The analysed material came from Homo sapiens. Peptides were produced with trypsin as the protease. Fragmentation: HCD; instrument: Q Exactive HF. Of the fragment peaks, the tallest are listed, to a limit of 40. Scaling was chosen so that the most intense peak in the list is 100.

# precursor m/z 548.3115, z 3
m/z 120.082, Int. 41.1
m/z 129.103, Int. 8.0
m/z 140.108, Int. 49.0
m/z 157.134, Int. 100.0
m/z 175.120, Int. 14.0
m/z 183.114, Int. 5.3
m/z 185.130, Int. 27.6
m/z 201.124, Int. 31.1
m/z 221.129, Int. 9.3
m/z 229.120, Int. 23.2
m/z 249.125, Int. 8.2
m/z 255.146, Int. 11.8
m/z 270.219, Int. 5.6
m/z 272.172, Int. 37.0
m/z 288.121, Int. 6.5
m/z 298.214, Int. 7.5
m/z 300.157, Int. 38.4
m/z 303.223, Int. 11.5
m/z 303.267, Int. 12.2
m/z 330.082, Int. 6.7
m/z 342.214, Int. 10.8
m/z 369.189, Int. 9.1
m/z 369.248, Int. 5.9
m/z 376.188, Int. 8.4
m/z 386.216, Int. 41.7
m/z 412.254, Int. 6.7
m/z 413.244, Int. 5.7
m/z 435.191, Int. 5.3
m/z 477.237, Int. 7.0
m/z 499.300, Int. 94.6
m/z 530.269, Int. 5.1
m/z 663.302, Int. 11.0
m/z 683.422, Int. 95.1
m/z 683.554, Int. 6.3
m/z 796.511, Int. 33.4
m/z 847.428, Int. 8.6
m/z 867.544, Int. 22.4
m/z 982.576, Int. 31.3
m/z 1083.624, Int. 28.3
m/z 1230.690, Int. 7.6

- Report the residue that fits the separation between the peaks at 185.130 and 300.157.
  The match is aspartate (D): gap 115.027, residue mass 115.027.

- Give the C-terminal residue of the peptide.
  Arginine (R)

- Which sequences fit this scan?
  AIDLFTDAIK(+56.03)LNPR [fairly high]

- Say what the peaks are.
  F immonium at 120.082; a2 at 157.134; y1 at 175.120; b2 at 185.130; internal ID-CO at 201.124; internal FT-CO at 221.129; internal ID at 229.120; internal FT at 249.125; y2-NH3 at 255.146; internal IK(+56.03)-CO at 270.219; y2 at 272.172; internal TDA at 288.121; internal IK(+56.03) at 298.214; b3 at 300.157; y5 2+ at 342.214; y3-NH3 at 369.189; internal DLF at 376.188; y3 at 386.216; b4 at 413.244; internal FTDA at 435.191; internal DLFT at 477.237; y4 at 499.300; y5 at 683.422; y6 at 796.511; b8 at 847.428; y7 at 867.544; y8 at 982.576; y9 at 1083.624; y10 at 1230.690